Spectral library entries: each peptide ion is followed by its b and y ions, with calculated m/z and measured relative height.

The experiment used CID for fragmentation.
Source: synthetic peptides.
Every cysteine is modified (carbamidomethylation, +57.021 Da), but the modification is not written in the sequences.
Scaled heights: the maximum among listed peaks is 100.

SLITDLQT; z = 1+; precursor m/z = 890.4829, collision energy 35
BEGIN PEAKS
314.2074 / 3 [b3+]
361.2082 / 3 [y3+]
415.2551 / 5 [b4+]
476.2351 / 4 [y4+]
530.2820 / 32 [b5+]
577.2828 / 12 [y5+]
643.3661 / 93 [b6+]
690.3668 / 12 [y6+]
771.4247 / 100 [b7+]
END PEAKS

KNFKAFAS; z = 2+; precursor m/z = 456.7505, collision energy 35
BEGIN PEAKS
177.0870 / 7 [y2+]
243.1452 / 5 [b2+]
324.1554 / 5 [y3+]
368.7107 / 14 [b6++]
390.2136 / 79 [b3+]
395.1925 / 5 [y4+]
404.2292 / 56 [b7++]
518.3085 / 12 [b4+]
523.2875 / 9 [y5+]
589.3456 / 19 [b5+]
670.3559 / 28 [y6+]
736.4141 / 12 [b6+]
784.3988 / 100 [y7+]
807.4512 / 5 [b7+]
END PEAKS

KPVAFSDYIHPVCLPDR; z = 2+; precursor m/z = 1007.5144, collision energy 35
BEGIN PEAKS
325.2234 / 1 [b3+]
387.1987 / 5 [y3+]
396.2605 / 3 [b4+]
500.2827 / 4 [y4+]
543.3289 / 7 [b5+]
630.3610 / 4 [b6+]
660.3134 / 7 [y5+]
692.8375 / 1 [y11++]
745.3879 / 26 [b7+]
757.8766 / 1 [b13++]
759.3818 / 2 [y6+]
809.8878 / 2 [y13++]
814.4187 / 2 [b14++]
845.4063 / 9 [y14++]
856.4346 / 100 [y7+]
862.9451 / 1 [b15++]
894.9406 / 20 [y15++]
908.4512 / 9 [b8+]
920.4586 / 2 [b16++]
943.4669 / 27 [y16++]
993.4935 / 50 [y8+]
1021.5353 / 23 [b9+]
1106.5775 / 20 [y9+]
1158.5942 / 72 [b10+]
1269.6409 / 45 [y10+]
1354.7155 / 7 [b12+]
1384.6678 / 12 [y11+]
1471.6998 / 21 [y12+]
1514.7461 / 4 [b13+]
1618.7682 / 12 [y13+]
1627.8301 / 12 [b14+]
1689.8053 / 18 [y14+]
1788.8738 / 5 [y15+]
1839.9098 / 18 [b16+]
END PEAKS

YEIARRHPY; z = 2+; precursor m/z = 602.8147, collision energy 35
BEGIN PEAKS
182.0812 / 5 [y1+]
279.1339 / 42 [y2+]
293.1132 / 11 [b2+]
317.1714 / 3 [b5++]
364.7012 / 2 [y5++]
395.2219 / 8 [b6++]
400.2197 / 4 [y6++]
416.1928 / 9 [y3+]
456.7617 / 95 [y7++]
463.7514 / 35 [b7++]
477.2344 / 6 [b4+]
512.2778 / 51 [b8++]
521.2831 / 100 [y8++]
572.2939 / 25 [y4+]
633.3355 / 6 [b5+]
728.3951 / 5 [y5+]
789.4366 / 28 [b6+]
799.4322 / 4 [y6+]
912.5162 / 1 [y7+]
926.4955 / 4 [b7+]
1023.5483 / 3 [b8+]
END PEAKS

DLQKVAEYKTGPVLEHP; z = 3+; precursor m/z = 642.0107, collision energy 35
BEGIN PEAKS
229.1183 / 6 [b2+]
253.1295 / 6 [y2+]
292.6738 / 8 [b5++]
346.1923 / 8 [y6++]
357.1768 / 8 [b3+]
374.7030 / 2 [y7++]
382.1721 / 4 [y3+]
425.2269 / 4 [y8++]
485.2718 / 8 [b4+]
489.2744 / 6 [y9++]
495.2562 / 8 [y4+]
538.2928 / 6 [b9++]
570.8060 / 31 [y10++]
584.3402 / 25 [b5+]
588.8166 / 17 [b10++]
594.3246 / 13 [y5+]
617.3273 / 12 [b11++]
655.3774 / 13 [b6+]
670.8459 / 27 [y12++]
691.3774 / 21 [y6+]
715.3879 / 4 [b13++]
720.3801 / 40 [y13++]
748.3988 / 33 [y7+]
771.9299 / 4 [b14++]
784.4199 / 88 [b7+]
836.4512 / 42 [b15++]
848.4568 / 27 [y15++]
849.4465 / 60 [y8+]
904.9989 / 100 [y16++]
947.4833 / 23 [b8+]
977.5414 / 4 [y9+]
1075.5782 / 12 [b9+]
END PEAKS

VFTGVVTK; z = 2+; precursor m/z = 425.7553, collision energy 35
BEGIN PEAKS
247.1441 / 34 [b2+]
248.1605 / 6 [y2+]
348.1918 / 6 [b3+]
503.3188 / 9 [y5+]
504.2816 / 3 [b5+]
603.3501 / 6 [b6+]
604.3665 / 100 [y6+]
751.4349 / 6 [y7+]
END PEAKS

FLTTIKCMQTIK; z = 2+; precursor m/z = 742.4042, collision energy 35
BEGIN PEAKS
260.1969 / 6 [y2+]
261.1598 / 11 [b2+]
361.2445 / 10 [y3+]
362.2074 / 8 [b3+]
454.7383 / 10 [y7++]
463.2551 / 8 [b4+]
489.3031 / 7 [y4+]
498.2563 / 2 [b8++]
511.2803 / 5 [y8++]
561.8041 / 21 [y9++]
562.2856 / 8 [b9++]
576.3392 / 11 [b5+]
612.3279 / 92 [y10++]
612.8094 / 10 [b10++]
620.3436 / 14 [y5+]
668.8700 / 18 [y11++]
669.3514 / 6 [b11++]
704.4341 / 8 [b6+]
780.3743 / 69 [y6+]
864.4648 / 8 [b7+]
908.4692 / 100 [y7+]
995.5052 / 9 [b8+]
1021.5533 / 29 [y8+]
1122.6010 / 26 [y9+]
1123.5638 / 25 [b9+]
1223.6487 / 28 [y10+]
1224.6116 / 26 [b10+]
1336.7327 / 2 [y11+]
1337.6956 / 11 [b11+]
END PEAKS

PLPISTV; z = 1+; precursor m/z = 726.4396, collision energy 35
BEGIN PEAKS
211.1441 / 3 [b2+]
306.1660 / 3 [y3+]
308.1969 / 4 [b3+]
421.2809 / 15 [b4+]
508.3130 / 12 [b5+]
516.3028 / 100 [y5+]
609.3607 / 12 [b6+]
629.3868 / 3 [y6+]
END PEAKS

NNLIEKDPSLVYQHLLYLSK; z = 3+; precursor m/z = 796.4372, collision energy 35
BEGIN PEAKS
229.0931 / 4 [b2+]
234.1448 / 2 [y2+]
342.1772 / 26 [b3+]
347.2289 / 6 [y3+]
437.2633 / 5 [y7++]
455.2613 / 7 [b4+]
501.2926 / 2 [y8++]
510.2922 / 14 [y4+]
562.8010 / 5 [b10++]
582.8242 / 15 [y9++]
584.3038 / 8 [b5+]
612.3351 / 3 [b11++]
623.3763 / 15 [y5+]
632.3585 / 8 [y10++]
688.9005 / 2 [y11++]
693.8668 / 2 [b12++]
712.3988 / 1 [b6+]
732.4165 / 3 [y12++]
736.4603 / 14 [y6+]
757.8961 / 2 [b13++]
780.9429 / 100 [y13++]
826.4255 / 6 [b14++]
827.4258 / 40 [b7+]
838.4564 / 16 [y14++]
873.5193 / 27 [y7+]
882.9676 / 5 [b15++]
902.5038 / 24 [y15++]
939.5096 / 16 [b16++]
967.0251 / 48 [y16++]
1001.5778 / 16 [y8+]
1011.5106 / 4 [b9+]
1021.0413 / 16 [b17++]
1023.5671 / 49 [y17++]
1077.5834 / 17 [b18++]
1080.1091 / 9 [y18++]
1121.0994 / 8 [b19++]
1124.5946 / 8 [b10+]
1164.6411 / 21 [y9+]
1223.6631 / 9 [b11+]
1263.7096 / 4 [y10+]
1386.7263 / 2 [b12+]
1514.7849 / 5 [b13+]
1560.8784 / 3 [y13+]
1675.9054 / 2 [y14+]
END PEAKS

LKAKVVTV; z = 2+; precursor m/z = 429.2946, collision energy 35
BEGIN PEAKS
219.1339 / 17 [y2+]
242.1863 / 22 [b2+]
313.2234 / 3 [b3+]
318.2024 / 2 [y3+]
320.2312 / 2 [b6++]
370.7551 / 29 [b7++]
372.7525 / 34 [y7++]
417.2708 / 1 [y4+]
441.3184 / 3 [b4+]
540.3868 / 5 [b5+]
545.3657 / 7 [y5+]
616.4028 / 100 [y6+]
639.4552 / 24 [b6+]
740.5029 / 14 [b7+]
744.4978 / 3 [y7+]
END PEAKS

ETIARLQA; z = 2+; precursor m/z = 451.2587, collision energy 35
BEGIN PEAKS
218.1135 / 48 [y2+]
231.0975 / 20 [b2+]
331.1976 / 56 [y3+]
336.2136 / 40 [y6++]
342.7056 / 56 [b6++]
344.1816 / 12 [b3+]
406.7349 / 100 [b7++]
415.2187 / 12 [b4+]
487.2987 / 100 [y4+]
558.3358 / 88 [y5+]
571.3198 / 12 [b5+]
671.4199 / 52 [y6+]
684.4039 / 16 [b6+]
END PEAKS

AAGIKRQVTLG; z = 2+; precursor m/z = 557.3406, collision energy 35
BEGIN PEAKS
189.1234 / 4 [y2+]
200.1030 / 9 [b3+]
290.1711 / 5 [y3+]
299.1952 / 1 [b6++]
313.1870 / 12 [b4+]
363.2245 / 4 [b7++]
389.2395 / 3 [y4+]
401.2507 / 9 [y7++]
412.7587 / 28 [b8++]
441.2820 / 13 [b5+]
457.7927 / 14 [y8++]
463.2825 / 40 [b9++]
486.3035 / 64 [y9++]
517.2980 / 9 [y5+]
519.8246 / 100 [b10++]
521.8220 / 36 [y10++]
597.3831 / 11 [b6+]
673.3992 / 37 [y6+]
725.4417 / 12 [b7+]
801.4941 / 53 [y7+]
824.5101 / 46 [b8+]
914.5782 / 4 [y8+]
925.5578 / 6 [b9+]
971.5997 / 10 [y9+]
END PEAKS